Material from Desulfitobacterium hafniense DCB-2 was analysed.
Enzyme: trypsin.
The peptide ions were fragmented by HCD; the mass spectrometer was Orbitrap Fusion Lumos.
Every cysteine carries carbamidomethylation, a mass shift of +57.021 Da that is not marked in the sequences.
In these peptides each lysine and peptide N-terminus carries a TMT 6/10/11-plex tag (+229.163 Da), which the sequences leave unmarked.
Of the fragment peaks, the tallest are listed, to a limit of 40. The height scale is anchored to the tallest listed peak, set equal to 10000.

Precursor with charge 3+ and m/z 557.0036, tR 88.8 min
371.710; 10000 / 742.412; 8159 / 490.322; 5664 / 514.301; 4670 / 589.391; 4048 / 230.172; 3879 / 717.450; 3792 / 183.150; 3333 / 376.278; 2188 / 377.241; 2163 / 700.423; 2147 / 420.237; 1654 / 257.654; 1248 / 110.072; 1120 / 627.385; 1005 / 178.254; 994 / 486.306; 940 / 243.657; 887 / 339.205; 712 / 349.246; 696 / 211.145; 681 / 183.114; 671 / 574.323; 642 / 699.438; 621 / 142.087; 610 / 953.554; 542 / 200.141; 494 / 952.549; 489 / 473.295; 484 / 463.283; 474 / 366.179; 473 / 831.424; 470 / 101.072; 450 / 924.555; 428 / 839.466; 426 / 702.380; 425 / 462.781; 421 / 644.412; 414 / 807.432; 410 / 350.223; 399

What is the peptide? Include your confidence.
#1 FHLDPIQVNK	99%

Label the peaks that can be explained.
immonium Q: 101.072
immonium H: 110.072
internal-PI-CO: 183.150
internal-PI: 211.145
cleaved tag: 230.172
b2^2: 257.654
internal-PIQ: 339.205
a1: 349.246
internal-HLD: 366.179
b4^2: 371.710
y1: 376.278
b1: 377.241
b5^2: 420.237
y2-NH3: 473.295
a2: 486.306
y2: 490.322
b2: 514.301
y3: 589.391
b3: 627.385
y4-H2O: 699.438
y4-NH3: 700.423
y4: 717.450
b4: 742.412
b5: 839.466
a6: 924.555
b6: 952.549
b6 isotope: 953.554

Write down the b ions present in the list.
b1, b2, b3, b4, b5 and b6.